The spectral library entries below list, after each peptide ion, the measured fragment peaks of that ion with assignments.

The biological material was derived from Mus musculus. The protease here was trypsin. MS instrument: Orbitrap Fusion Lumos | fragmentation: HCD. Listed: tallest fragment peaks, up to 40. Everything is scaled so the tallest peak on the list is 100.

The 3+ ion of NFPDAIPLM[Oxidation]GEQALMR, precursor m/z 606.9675
120.08 | 70 F immonium
136.08 | 24
159.09 | 18
175.09 | 20
175.12 | 21 y1
178.20 | 63
178.21 | 11
183.15 | 18
185.09 | 13
211.14 | 15
213.09 | 52
217.10 | 23
230.17 | 16
234.12 | 67 a2
284.12 | 100 internal-PDA
306.16 | 8 y2
358.18 | 12 internal-PLM[Oxidation]
369.21 | 24
376.28 | 42
397.21 | 15 internal-PDAI
419.24 | 11 y3
489.36 | 19
490.28 | 9 y4
494.26 | 9 internal-PDAIP
505.32 | 13
527.29 | 12
581.79 | 9
618.34 | 26 y5
668.38 | 9
771.46 | 10
772.46 | 17
804.40 | 48 y7
887.44 | 39 y8-CH4SO
951.44 | 13 y8
956.58 | 9
1000.52 | 11 y9-CH4SO
1097.58 | 56 y10-CH4SO
1098.58 | 88
1161.58 | 13 y10
1162.58 | 20
Assignment confidence: almost certain

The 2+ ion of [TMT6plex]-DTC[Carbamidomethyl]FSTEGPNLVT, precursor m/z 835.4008
120.08 | 12 F immonium
155.08 | 9 internal-GP
167.08 | 10
178.20 | 12
178.21 | 10
184.11 | 8 internal-PN-CO
212.10 | 39 internal-PN
224.10 | 11
230.17 | 10 intact tag
241.13 | 6
269.12 | 23 internal-GPN
280.17 | 7
325.19 | 13 internal-PNL
335.14 | 6
345.20 | 13 b1
382.21 | 10 internal-GPNL
436.26 | 9
446.24 | 10 b2
546.24 | 7
578.28 | 11 a3
606.28 | 46 b3
725.35 | 30 a4
726.34 | 8
753.34 | 67 b4
812.38 | 13 a5
822.37 | 24 b5-H2O
840.38 | 62 b5
897.40 | 8
905.40 | 10
913.43 | 19 a6
923.41 | 41 b6-H2O
941.42 | 45 b6
1042.47 | 29 a7
1052.45 | 28 b7-H2O
1070.47 | 100 b7
1091.47 | 6
1109.48 | 14 b8-H2O
1127.49 | 90 b8
1310.59 | 6 a10
1338.58 | 27 b10
Assignment confidence: almost certain

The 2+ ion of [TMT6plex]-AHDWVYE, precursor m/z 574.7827
136.08 | 34 Y immonium
148.06 | 4 y1
159.09 | 32 W immonium
178.20 | 4
205.64 | 3
219.64 | 7
230.17 | 5 intact tag
235.14 | 3
241.16 | 2
273.21 | 3 a1
274.12 | 3 internal-DW-CO
276.09 | 2
277.15 | 22
301.21 | 7 b1
302.11 | 2 internal-DW
305.66 | 2
311.12 | 12 y2
311.66 | 5
347.19 | 5
348.20 | 2
356.19 | 35
361.18 | 3 b4-H2O^2+
370.19 | 27 b4^2+
376.28 | 4
396.72 | 2
405.73 | 3
410.27 | 4 a2
419.72 | 4 b5^2+
438.27 | 12 b2
455.29 | 3
553.29 | 100 b3
610.31 | 6
681.39 | 5
706.39 | 2
709.38 | 7
711.38 | 11 a4
725.41 | 2
739.37 | 24 b4
810.45 | 6 a5
838.44 | 8 b5
Assignment confidence: almost certain